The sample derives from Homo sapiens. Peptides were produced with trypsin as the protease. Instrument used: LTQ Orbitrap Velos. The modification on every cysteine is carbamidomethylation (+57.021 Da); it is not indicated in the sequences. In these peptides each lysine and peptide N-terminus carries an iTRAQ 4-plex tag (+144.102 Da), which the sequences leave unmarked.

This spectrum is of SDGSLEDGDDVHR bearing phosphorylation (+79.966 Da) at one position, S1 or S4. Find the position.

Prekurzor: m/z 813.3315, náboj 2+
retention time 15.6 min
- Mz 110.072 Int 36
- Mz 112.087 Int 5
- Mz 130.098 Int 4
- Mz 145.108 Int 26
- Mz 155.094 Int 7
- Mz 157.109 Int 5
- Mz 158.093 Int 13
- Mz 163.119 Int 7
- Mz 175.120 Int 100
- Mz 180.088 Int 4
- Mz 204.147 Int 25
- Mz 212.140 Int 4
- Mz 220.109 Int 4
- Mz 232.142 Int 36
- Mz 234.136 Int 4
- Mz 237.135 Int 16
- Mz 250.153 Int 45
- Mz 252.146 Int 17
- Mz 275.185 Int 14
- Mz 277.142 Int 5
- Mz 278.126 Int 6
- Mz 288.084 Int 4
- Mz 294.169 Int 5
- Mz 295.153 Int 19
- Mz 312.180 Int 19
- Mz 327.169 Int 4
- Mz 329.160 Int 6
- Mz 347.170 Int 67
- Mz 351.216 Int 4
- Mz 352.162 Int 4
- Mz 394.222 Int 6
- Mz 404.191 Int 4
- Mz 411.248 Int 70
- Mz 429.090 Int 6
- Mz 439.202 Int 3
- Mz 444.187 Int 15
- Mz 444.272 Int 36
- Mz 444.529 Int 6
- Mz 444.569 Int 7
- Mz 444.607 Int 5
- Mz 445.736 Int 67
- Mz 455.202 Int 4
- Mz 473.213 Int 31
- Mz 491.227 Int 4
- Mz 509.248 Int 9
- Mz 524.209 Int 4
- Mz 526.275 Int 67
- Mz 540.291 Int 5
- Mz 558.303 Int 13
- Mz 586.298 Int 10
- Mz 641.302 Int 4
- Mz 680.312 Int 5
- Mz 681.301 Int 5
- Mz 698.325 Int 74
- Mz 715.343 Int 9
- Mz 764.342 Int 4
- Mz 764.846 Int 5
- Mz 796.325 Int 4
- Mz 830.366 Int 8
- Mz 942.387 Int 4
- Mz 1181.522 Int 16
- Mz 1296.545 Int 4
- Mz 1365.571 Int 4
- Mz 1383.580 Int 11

The modification is located at S4, i.e. SDGS[Phospho]LEDGDDVHR. The evidence from b1 at 232.142, b2 at 347.170 and b3 at 404.191 fits S4 and not S1.

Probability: 99%
Fragment assignments:
imm(H): 110.072
imm(R-NH3): 112.087
cleaved tag: 145.108
y1-H2O: 157.109
y1-NH3: 158.093
y1: 175.120
a1: 204.147
b1: 232.142
int. VH: 237.135
int. DGD: 288.084
y2-H2O: 294.169
y2-NH3: 295.153
y2: 312.180
b2-H2O: 329.160
b2: 347.170
int. DVH: 352.162
y3-NH3: 394.222
b3: 404.191
y3: 411.248
b4-H3PO4: 473.213
y4-NH3: 509.248
y4: 526.275
b5-H3PO4: 586.298
y5: 641.302
y6-H2O: 680.312
y6-NH3: 681.301
y6: 698.325
b6-H3PO4: 715.343
precursor-H3PO4++: 764.342
precursor-H3PO4++ iso1: 764.846
y7-NH3: 796.325
b7-H3PO4: 830.366
y8: 942.387
y11-H3PO4: 1181.522
y12-H3PO4: 1296.545